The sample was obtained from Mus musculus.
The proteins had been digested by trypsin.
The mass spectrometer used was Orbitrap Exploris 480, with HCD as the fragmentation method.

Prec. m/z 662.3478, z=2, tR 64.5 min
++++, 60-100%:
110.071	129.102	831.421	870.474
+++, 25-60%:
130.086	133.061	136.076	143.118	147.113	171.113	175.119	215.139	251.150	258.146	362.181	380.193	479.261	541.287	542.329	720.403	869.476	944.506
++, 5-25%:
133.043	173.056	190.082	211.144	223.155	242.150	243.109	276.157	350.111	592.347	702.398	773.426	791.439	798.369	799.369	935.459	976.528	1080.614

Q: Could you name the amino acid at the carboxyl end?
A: K (lysine).

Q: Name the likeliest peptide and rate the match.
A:
#1 ELHLAENQIEK	0.99

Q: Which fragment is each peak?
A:
* 110.07 = imm. H
* 129.10 = y1-H2O
* 130.09 = y1-NH3
* 147.11 = y1
* 215.14 = a2
* 258.15 = y2-H2O
* 276.16 = y2
* 362.18 = b3-H2O
* 380.19 = b3
* 541.29 = y9 2+
* 831.42 = y7
* 935.46 = b8
* 944.51 = y8

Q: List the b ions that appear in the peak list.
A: b3 and b8.

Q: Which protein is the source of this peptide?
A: Leucine-rich repeat-containing protein 40 (Lrrc40, Q9CRC8), residues 269 to 279.